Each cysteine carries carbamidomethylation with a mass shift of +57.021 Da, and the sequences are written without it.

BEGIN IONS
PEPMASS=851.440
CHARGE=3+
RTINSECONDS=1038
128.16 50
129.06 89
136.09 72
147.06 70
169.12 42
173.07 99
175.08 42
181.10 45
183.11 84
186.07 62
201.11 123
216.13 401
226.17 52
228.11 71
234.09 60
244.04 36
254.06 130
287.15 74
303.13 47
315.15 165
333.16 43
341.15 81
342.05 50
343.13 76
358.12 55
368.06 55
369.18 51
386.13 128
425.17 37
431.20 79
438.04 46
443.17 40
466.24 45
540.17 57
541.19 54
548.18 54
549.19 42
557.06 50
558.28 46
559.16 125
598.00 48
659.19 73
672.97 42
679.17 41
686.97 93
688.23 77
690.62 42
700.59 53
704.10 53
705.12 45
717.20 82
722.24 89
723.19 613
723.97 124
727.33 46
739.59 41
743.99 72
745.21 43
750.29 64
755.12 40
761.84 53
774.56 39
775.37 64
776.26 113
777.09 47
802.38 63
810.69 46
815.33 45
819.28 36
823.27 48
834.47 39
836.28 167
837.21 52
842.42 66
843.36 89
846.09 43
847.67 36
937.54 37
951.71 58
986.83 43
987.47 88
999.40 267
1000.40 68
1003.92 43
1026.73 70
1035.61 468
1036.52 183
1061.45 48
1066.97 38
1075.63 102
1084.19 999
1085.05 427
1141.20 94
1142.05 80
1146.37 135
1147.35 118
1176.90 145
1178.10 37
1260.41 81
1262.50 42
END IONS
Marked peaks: [(129.06, "y1-H2O"), (147.06, "y1"), (173.07, "a2"), (183.11, "b2-H2O"), (201.11, "b2"), (216.13, "y2-H2O"), (234.09, "y2"), (254.06, "b3-H2O"), (315.15, "y3-H2O"), (333.16, "y3"), (386.13, "b4"), (548.18, "y5"), (686.97, "b15-H2O(2+)"), (722.24, "b8"), (723.19, "y22(3+)"), (776.26, "b9-NH3"), (777.09, "b9-NH3+i"), (802.38, "y16(2+)"), (987.47, "y20(2+)"), (1035.61, "y21(2+)"), (1061.45, "y10"), (1084.19, "y22(2+)"), (1141.20, "y23(2+)"), (1176.90, "y24(2+)")]
Proposed sequence: VTANPPAAARPDAASTSAQNLTNVSK
Confidence: 99%
Modifications: none; Calculated monoisotopic mass: 2551.2990 Da; Bonds covered: 12 of 25; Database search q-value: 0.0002; Protein match: Over compensating males, isoform A (ocm, Q9W198); Order taken from the database: V1-T2, A9-R10, P11-T16, S17-L21, T22-N23

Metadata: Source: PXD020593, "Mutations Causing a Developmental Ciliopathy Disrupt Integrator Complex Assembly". Organisms in this study: Drosophila melanogaster and Homo sapiens. The proteins were cleaved with trypsin. The measurements were made on Orbitrap Fusion. Expect fragment mass errors of up to 0.5 m/z.